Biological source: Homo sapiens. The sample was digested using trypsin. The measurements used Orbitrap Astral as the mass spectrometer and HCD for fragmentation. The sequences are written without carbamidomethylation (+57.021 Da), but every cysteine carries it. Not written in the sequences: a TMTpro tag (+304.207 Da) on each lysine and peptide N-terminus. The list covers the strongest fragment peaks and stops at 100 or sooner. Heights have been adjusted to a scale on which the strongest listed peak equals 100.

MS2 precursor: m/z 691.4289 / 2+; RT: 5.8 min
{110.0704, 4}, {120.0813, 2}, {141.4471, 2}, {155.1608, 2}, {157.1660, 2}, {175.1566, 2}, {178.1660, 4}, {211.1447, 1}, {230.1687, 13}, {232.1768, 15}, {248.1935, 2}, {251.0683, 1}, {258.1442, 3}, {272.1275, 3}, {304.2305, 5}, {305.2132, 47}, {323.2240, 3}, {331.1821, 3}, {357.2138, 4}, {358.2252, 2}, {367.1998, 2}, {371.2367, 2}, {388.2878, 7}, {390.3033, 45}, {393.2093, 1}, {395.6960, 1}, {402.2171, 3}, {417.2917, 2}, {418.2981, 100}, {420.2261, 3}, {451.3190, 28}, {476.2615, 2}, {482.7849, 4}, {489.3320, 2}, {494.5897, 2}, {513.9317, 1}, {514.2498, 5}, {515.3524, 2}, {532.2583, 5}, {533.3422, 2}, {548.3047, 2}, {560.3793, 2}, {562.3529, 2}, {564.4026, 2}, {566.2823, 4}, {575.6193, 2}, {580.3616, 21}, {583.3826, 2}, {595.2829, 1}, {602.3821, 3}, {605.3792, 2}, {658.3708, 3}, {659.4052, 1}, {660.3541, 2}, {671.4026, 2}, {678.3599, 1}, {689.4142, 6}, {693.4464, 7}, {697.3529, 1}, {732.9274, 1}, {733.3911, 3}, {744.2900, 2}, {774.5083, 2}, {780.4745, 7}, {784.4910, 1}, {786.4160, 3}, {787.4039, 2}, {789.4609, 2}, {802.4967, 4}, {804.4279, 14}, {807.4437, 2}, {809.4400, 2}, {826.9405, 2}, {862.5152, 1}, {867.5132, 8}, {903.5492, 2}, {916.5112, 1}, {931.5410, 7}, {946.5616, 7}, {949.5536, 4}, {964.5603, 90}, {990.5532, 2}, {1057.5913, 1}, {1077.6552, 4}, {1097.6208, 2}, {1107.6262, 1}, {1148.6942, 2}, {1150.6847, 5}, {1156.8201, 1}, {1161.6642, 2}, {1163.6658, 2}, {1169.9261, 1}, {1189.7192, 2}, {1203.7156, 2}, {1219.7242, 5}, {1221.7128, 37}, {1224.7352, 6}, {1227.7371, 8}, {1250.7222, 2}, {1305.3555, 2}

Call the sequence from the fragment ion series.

The precursor ion (m/z 691.4289, charge 2+) has a neutral mass of 1380.843 Da.

y series, reading in from the C-terminus, initial value water plus a proton (19.018):
y1 451.3190: +432.3012 = K(+304.21)
y2 580.3616: +129.0426 = E
y3 693.4464: +113.0848 = L/I
y4 780.4745: +87.0281 = S
y5 867.5132: +87.0387 = S
y6 964.5603: +97.0471 = P
Between the last y ion and the whole peptide (MH+): 417.29 = L/I with the terminal +304.21

From a start of one proton (1.007), the b ions read from the N-terminal end:
b1 418.2981: +417.2908 = L/I with the terminal +304.21
b2 515.3524: +97.0543 = P
b3 602.3821: +87.0297 = S
b4 689.4142: +87.0321 = S
b5 802.4967: +113.0825 = L/I
b6 931.5410: +129.0443 = E
From the last b ion to the whole peptide (MH+, less water): 432.30 = K(+304.21)

We match the spectrum to LPSSIEK, calculated mass 1380.847 Da. These steps cannot tell L from I.

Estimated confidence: 99%
Peak labels: 451.32 = y1 | 580.36 = y2 | 693.45 = y3 | 780.47 = y4 | 867.51 = y5 | 964.56 = y6 | 482.78 = y6^2 | 418.30 = b1 | 515.35 = b2 | 602.38 = b3 | 689.41 = b4 | 802.50 = b5 | 931.54 = b6 | 562.35 = y2-18 | 671.40 = b4-18 | 784.49 = b5-18 | 390.30 = a1 | 774.51 = a5 | 903.55 = a6 | 514.25 = PSSIE internal | 305.21 = cleaved tag